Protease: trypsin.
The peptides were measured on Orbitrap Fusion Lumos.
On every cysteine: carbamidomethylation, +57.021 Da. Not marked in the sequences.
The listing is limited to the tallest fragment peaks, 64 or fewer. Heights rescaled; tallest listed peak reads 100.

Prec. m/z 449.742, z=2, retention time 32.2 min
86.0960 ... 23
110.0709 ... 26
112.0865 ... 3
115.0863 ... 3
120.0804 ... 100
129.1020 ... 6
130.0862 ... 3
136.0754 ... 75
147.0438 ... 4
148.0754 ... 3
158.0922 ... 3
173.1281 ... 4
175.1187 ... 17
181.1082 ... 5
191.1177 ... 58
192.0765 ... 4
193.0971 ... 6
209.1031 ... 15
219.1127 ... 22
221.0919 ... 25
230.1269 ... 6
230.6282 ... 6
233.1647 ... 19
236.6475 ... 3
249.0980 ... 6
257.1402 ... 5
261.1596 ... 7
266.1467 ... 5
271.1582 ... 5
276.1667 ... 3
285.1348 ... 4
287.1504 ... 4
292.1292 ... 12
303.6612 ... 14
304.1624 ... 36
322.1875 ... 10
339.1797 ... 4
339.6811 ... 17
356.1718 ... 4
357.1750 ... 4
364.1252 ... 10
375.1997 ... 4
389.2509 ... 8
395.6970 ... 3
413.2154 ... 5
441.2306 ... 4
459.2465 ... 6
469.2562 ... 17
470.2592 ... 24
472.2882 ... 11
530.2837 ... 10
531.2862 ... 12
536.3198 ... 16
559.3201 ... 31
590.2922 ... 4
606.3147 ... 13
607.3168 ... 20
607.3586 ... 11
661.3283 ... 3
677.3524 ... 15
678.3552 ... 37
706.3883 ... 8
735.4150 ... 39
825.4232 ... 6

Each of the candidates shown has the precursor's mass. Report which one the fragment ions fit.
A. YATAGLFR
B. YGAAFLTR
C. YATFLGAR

Pick B, YGAAFLTR. A count of matched b and y ions gives 3 for A, 8 for B and 2 for C.

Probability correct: 0.99
Peak labels: {"immonium L/I": 86.10, "immonium R-NH3": 112.09, "immonium F": 120.08, "immonium Y": 136.08, "y1-NH3": 158.09, "y1": 175.12, "a2": 193.10, "b2": 221.09, "y2": 276.17, "b3": 292.13, "y3": 389.25, "parent-NH3²⁺": 441.23, "y4": 536.32, "y5": 607.36, "y7": 735.42}